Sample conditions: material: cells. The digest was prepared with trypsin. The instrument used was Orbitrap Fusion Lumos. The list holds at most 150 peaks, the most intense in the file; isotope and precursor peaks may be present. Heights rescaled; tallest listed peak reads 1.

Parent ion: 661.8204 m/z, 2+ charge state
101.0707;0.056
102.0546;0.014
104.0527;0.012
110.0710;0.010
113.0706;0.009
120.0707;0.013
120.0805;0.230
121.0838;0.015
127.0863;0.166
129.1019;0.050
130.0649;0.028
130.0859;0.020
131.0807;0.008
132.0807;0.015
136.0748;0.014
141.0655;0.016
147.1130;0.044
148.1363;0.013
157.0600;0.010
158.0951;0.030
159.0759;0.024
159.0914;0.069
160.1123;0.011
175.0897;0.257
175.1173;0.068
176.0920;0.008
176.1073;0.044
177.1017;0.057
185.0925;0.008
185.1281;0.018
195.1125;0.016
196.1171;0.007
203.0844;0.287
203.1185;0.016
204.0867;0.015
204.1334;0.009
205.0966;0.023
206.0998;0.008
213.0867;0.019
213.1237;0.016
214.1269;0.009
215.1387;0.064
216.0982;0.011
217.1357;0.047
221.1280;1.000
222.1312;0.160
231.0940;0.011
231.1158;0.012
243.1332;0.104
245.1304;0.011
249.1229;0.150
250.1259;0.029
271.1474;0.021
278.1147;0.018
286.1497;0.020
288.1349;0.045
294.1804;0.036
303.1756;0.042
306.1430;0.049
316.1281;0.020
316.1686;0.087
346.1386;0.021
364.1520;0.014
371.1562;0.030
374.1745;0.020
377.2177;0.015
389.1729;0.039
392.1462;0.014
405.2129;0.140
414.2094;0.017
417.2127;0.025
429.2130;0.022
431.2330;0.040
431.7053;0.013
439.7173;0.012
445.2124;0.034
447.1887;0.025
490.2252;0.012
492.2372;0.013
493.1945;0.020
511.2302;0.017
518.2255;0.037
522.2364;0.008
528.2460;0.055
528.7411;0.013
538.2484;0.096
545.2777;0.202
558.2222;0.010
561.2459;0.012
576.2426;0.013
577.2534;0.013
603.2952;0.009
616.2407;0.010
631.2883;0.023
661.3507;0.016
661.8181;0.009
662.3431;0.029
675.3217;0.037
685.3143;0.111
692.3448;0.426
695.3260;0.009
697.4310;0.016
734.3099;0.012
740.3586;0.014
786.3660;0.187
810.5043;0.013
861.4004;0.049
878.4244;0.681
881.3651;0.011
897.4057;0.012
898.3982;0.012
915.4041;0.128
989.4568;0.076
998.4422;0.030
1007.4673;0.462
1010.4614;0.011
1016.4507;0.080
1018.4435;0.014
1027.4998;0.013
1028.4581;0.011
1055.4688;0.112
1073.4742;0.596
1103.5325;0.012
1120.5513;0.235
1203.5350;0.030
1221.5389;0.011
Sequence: AMLEWFNQQR
Confidence in the match: 99%
PTMs: none
Theoretical neutral mass: 1321.6237 Da
Matched intensity: 48%
Precursor neutral mass: 1321.626 Da
Residues the ladder does not order: A1-M2
Labelled peaks: 101.07 imm. Q, 102.05 imm. E, 104.05 imm. M, 120.08 imm. F, 121.08 imm. F 13C, 159.09 imm. W, 175.09 a2, 175.12 y1, 176.09 a2 13C, 203.08 b2, 204.09 b2 13C, 215.14 LE-28 internal, 217.14 ML-28 internal, 243.13 LE internal, 245.13 ML internal, 286.15 y2-17, 288.13 EW-28 internal, 303.18 y2, 316.13 EW internal, 316.17 b3, 374.17 MLE internal, 414.21 y3-17, 417.21 a4, 429.21 LEW internal, 431.23 y3, 439.72 y6(2+), 445.21 b4, 528.25 y4-17, 545.28 y4, 603.30 a5, 631.29 b5, 661.82 precursor(2+), 675.32 y5-17, 692.34 y5, 861.40 y6-17, 878.42 y6, 989.46 y7-18, 1007.47 y7, 1103.53 y8-17, 1120.55 y8